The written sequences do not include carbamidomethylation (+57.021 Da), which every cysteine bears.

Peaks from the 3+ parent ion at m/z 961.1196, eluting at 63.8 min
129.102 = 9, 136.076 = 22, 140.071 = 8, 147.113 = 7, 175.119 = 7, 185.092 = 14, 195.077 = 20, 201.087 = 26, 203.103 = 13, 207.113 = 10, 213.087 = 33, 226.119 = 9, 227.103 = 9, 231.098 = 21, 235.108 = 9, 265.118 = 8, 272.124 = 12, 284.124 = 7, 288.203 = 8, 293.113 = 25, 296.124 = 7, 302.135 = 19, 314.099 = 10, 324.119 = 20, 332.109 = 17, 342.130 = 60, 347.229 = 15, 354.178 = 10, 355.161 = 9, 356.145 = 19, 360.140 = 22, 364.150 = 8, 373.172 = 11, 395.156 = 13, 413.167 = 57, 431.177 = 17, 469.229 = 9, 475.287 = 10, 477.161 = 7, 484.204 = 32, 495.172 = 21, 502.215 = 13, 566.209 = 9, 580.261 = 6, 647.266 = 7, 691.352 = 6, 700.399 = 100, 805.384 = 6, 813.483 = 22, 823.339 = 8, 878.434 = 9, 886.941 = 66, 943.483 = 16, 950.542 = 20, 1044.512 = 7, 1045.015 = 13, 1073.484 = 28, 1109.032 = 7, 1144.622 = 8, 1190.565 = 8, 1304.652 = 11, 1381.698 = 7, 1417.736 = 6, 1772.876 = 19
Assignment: ETEAAYESDIPEELCGHHLPQQSLK, 0.99
Mods: only the fixed ones
Monoisotopic mass: 2880.3236 Da
Mass error: +4.6 ppm
Protein match: DIS3-like exonuclease 2 (DIS3L2, Q8IYB7)
Protein positions: 132-156
Measured neutral mass: 2880.337 Da
Assigned peaks:
129.102 = 9 <y1-18>, 136.076 = 22 <imm(Y)>, 140.071 = 8 <?>, 147.113 = 7 <y1>, 175.119 = 7 <?>, 185.092 = 14 <?>, 195.077 = 20 <?>, 201.087 = 26 <EA internal>, 203.103 = 13 <a2>, 207.113 = 10 <AY-28 internal>, 213.087 = 33 <b2-18>, 226.119 = 9 <PQ internal>, 227.103 = 9 <PE internal>, 231.098 = 21 <b2>, 235.108 = 9 <AY internal>, 265.118 = 8 <YE-28 internal>, 272.124 = 12 <EAA internal>, 284.124 = 7 <TEA-18 internal>, 288.203 = 8 <?>, 293.113 = 25 <YE internal>, 296.124 = 7 <?>, 302.135 = 19 <TEA internal>, 314.099 = 10 <ESD-18 internal>, 324.119 = 20 <?>, 332.109 = 17 <ESD internal>, 342.130 = 60 <b3-18>, 347.229 = 15 <y3>, 354.178 = 10 <PQQ internal>, 355.161 = 9 <?>, 356.145 = 19 <PEE internal>, 360.140 = 22 <b3>, 364.150 = 8 <AYE internal>, 373.172 = 11 <TEAA internal>, 395.156 = 13 <?>, 413.167 = 57 <b4-18>, 431.177 = 17 <b4>, 469.229 = 9 <IPEE internal>, 475.287 = 10 <y4>, 477.161 = 7 <?>, 484.204 = 32 <b5-18>, 495.172 = 21 <YESD internal>, 502.215 = 13 <b5>, 566.209 = 9 <?>, 580.261 = 6 <?>, 647.266 = 7 <b6-18>, 691.352 = 6 <?>, 700.399 = 100 <y6>, 805.384 = 6 <?>, 813.483 = 22 <y7>, 823.339 = 8 <?>, 878.434 = 9 <y15-17^2>, 886.941 = 66 <y15^2>, 943.483 = 16 <y16^2>, 950.542 = 20 <y8>, 1044.512 = 7 <y18^2>, 1045.015 = 13 <y18^2+i>, 1073.484 = 28 <?>, 1109.032 = 7 <y19^2>, 1144.622 = 8 <y10>, 1190.565 = 8 <y20^2>, 1304.652 = 11 <y11>, 1381.698 = 7 <?>, 1417.736 = 6 <y12>, 1772.876 = 19 <y15>

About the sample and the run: The sample originates from Homo sapiens. Experimental condition: clinical group: histologically normal; time: fetal; material: brain; extract: basic reversed-phase peptide fractionation; method: basic reversed-phase fractionation, LTQ Orbitrap Elite; fraction: 21. Cleaved with trypsin. Fragment ions were generated by HCD.